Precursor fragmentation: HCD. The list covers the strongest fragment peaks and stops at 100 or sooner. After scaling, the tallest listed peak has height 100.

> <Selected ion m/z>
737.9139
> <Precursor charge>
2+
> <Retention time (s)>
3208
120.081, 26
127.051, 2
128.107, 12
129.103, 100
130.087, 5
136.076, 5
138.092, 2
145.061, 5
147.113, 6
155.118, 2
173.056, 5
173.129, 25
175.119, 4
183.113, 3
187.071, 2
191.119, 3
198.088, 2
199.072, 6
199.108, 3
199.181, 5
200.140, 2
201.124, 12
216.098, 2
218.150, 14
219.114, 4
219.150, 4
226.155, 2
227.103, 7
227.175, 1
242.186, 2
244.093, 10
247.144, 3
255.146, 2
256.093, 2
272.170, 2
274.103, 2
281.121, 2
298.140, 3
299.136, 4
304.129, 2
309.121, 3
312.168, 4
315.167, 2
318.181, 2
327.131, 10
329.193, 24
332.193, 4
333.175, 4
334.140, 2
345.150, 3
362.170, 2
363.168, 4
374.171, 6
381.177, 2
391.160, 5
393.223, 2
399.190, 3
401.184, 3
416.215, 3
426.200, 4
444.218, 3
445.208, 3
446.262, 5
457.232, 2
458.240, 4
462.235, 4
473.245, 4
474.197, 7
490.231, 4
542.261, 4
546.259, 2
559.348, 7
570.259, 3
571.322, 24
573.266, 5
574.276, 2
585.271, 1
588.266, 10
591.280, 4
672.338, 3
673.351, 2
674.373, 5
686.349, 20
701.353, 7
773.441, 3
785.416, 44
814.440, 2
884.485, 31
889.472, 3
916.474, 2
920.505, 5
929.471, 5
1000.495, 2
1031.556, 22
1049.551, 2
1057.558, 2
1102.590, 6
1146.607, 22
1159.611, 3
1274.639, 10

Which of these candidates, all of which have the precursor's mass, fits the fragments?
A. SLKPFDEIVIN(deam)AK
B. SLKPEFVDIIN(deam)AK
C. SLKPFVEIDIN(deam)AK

Choose B, SLKPEFVDIIN(deam)AK. The counts of b and y ions that match are 7 for A, 12 for B and 8 for C.

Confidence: 99%
Peak annotations:
129.103,y1-H2O
120.081,immonium F
173.129,a2
1146.607,y10
218.150,y2
201.124,b2
588.266,int. PEFVD
701.353,int. PEFVDI
559.348,y5
147.113,y1
374.171,int. PEF
920.505,y8
674.373,y6
130.087,y1-NH3
446.262,y4
333.175,y3
183.113,b2-H2O
773.441,y7
315.167,y3-H2O
200.140,y2-H2O
916.474,b8
362.170,int. FVD
457.232,int. DIIN(deam)
1049.551,y9